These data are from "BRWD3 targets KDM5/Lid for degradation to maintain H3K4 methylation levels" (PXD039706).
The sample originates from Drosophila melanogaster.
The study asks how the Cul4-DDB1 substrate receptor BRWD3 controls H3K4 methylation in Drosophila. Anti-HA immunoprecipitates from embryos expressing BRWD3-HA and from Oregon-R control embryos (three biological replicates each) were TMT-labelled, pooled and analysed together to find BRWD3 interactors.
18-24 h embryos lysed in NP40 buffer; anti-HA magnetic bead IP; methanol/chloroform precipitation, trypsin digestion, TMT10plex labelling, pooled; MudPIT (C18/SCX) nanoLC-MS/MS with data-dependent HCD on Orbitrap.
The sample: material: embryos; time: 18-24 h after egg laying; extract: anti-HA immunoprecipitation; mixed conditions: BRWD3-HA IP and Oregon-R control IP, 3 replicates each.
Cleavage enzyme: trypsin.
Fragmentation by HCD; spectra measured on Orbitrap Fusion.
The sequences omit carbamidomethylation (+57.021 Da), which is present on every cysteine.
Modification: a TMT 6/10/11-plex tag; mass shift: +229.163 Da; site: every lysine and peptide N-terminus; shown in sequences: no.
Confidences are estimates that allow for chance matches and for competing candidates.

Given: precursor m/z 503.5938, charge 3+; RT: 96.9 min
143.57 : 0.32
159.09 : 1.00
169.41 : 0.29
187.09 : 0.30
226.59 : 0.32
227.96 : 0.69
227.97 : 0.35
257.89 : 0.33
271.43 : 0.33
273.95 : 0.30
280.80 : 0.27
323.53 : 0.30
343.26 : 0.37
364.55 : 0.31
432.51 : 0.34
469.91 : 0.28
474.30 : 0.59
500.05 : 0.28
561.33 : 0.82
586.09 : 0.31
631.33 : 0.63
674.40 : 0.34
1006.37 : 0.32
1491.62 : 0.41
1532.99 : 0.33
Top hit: IMSWMQAWAR, 90%
Modifications: only the fixed ones
Backbone bonds with an ion: 4 of 9
Precursor neutral mass: 1507.760 Da
Residues the ladder does not order: W4-M5, Q6-R10
Interpreted peaks:
159.09,W immonium
343.26,b1
474.30,b2
561.33,b3
631.33,y5